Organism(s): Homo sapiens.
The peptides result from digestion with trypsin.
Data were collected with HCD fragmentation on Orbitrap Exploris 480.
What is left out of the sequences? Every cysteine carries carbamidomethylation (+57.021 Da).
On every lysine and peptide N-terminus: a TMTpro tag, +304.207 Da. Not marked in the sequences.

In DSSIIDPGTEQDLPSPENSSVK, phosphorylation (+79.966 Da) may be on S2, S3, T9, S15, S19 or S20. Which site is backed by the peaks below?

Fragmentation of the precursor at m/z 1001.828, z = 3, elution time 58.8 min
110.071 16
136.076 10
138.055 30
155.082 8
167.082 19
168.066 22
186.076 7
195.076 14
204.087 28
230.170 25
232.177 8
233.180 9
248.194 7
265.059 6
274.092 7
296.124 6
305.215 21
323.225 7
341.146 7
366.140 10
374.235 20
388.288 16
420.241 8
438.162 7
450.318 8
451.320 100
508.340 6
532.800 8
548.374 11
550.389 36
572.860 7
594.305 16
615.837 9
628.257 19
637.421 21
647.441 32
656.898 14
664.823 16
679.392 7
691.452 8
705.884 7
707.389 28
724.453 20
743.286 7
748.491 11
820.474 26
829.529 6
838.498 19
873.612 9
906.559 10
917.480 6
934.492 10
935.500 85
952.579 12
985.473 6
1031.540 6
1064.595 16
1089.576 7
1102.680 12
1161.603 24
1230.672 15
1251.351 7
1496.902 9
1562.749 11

S15 bears the modification, and the peptide is DSSIIDPGTEQDLPS[+79.9663]PENSSVK. y4 at 724.453, y5 at 838.498 and y7 at 1064.595 will fit S15 but will not fit S19. Modification at S15 explains y3 at 637.421, y4 at 724.453 and y5 at 838.498; modification at S20 does not. Looking at y9++ at 664.823 and b12 at 1562.749, the match is with S15, not with T9.

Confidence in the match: 99%
Marked peaks: y1 = 451.320, b6 = 935.500, y2 = 550.389, b4 = 707.389, b5 = 820.474, y3 = 637.421, intact tag = 305.215, y4 = 724.453, y5 = 838.498, internal-PGTEQD = 628.257, y7 = 1064.595, b3 = 594.305, y9++ = 664.823, y9-H3PO4 = 1230.672, b12 = 1562.749, y9-H3PO4++ = 615.837, y7++ = 532.800, b1 = 420.241, internal-PG = 155.082, b8 = 1089.576, a4 = 679.392, internal-PEN = 341.146, internal-PS[+79.9663] = 265.059